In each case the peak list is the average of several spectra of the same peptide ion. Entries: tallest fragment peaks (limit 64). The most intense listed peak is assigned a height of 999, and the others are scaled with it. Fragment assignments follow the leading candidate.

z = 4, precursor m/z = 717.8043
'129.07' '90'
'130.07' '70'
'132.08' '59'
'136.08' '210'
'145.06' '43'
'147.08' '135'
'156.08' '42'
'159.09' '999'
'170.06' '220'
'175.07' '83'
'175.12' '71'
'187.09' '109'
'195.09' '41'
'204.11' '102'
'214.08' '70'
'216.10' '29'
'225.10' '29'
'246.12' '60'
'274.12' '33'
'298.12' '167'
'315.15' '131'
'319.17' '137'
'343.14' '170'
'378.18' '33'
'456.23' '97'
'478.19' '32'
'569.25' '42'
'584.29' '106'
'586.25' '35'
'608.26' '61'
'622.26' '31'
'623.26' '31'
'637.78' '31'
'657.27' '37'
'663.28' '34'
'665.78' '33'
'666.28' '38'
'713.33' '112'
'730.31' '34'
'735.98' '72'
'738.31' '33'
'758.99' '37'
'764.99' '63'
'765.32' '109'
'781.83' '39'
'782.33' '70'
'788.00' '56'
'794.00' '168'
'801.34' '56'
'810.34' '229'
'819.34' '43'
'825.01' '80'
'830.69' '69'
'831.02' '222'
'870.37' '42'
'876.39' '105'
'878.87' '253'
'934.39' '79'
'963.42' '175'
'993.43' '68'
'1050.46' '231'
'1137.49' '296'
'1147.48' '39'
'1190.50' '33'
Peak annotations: y1 175.12, y3 319.17, y4 456.23, y5 584.29, y6 713.33, y7 876.39, y8 963.42, y9 1050.46, y10 1137.49, y10^2 569.25, y11^2 637.78, y12^2 666.28, y14^2 738.31, y15^2 781.83, y16^2 810.34, y17^2 878.87, y17^3 586.25, y19^2 993.43, y21^3 735.98, y22^3 764.99, y23^2 1190.50, y23^3 794.00, b2 175.07, y16-H2O^2 801.34, y17-NH3^2 870.37, y18-NH3^2 934.39, b3-H2O 343.14, a2 147.08, internal SG 145.06, internal HG 195.09, internal QS 216.10, internal HS 225.10, internal SW-CO 246.12, internal SW 274.12, internal WQ 315.15, Imm-Y 136.08, Imm-W 159.09, y22^3 isotope 765.32, y15^2 isotope 782.33
Interpretation: SSWQSSGYTQHGSGSGHSSSYEQHGSR
Confidence: confident, 99%
Modified residues: none
Formula: C117H166N40O46
Calculated mass: 2867.1880 Da
Backbone bonds with an ion: 20 of 26
Protein match: Hornerin (HRNR, Q86YZ3)

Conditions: This sample is of Homo sapiens origin. How were the ions fragmented? By HCD.